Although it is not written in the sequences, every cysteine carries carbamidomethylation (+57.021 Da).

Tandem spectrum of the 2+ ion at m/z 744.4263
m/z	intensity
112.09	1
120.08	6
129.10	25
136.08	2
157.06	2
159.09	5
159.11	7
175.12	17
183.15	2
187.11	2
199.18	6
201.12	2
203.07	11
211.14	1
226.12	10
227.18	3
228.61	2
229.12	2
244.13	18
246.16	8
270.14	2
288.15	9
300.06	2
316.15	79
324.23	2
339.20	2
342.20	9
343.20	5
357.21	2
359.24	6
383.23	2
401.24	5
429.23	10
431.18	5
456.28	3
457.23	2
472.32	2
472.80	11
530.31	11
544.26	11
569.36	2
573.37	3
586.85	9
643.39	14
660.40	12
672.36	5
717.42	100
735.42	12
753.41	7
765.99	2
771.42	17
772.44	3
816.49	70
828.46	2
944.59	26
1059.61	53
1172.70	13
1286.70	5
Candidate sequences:
1. SDLLDKVGSTIIAR 99%
Mods: none
Chemical formula: C64H114N18O22
Error: +1.7 ppm
Intensity explained: 86%
Matched peaks: [(112.09, "immonium R-NH3"), (175.12, "y1"), (199.18, "LL-CO internal"), (201.12, "DL-CO internal"), (203.07, "b2"), (227.18, "LL internal"), (229.12, "DL internal"), (244.13, "DK internal"), (246.16, "y2"), (288.15, "a3"), (316.15, "b3"), (342.20, "DLL internal"), (343.20, "DKV internal"), (357.21, "LDK internal"), (359.24, "y3"), (401.24, "a4"), (429.23, "b4"), (456.28, "LDKV internal"), (457.23, "DLLD internal"), (472.32, "y4"), (472.80, "y9^2+"), (530.31, "y10^2+"), (544.26, "b5"), (573.37, "y5"), (586.85, "y11^2+"), (643.39, "y12^2+"), (660.40, "y6"), (672.36, "b6"), (717.42, "y7"), (735.42, "prec-H2O^2+"), (753.41, "b7-H2O"), (771.42, "b7"), (816.49, "y8"), (944.59, "y9"), (1059.61, "y10"), (1172.70, "y11")]

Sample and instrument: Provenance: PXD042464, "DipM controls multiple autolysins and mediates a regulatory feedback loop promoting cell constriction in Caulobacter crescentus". This sample is of Caulobacter vibrioides origin. Sample details: strain: NA1000 derivative; material: cells; extract: anti-FLAG co-immunoprecipitation after formaldehyde crosslinking. Protein cleavage by trypsin. Spectra were recorded on Q Exactive Plus using HCD fragmentation.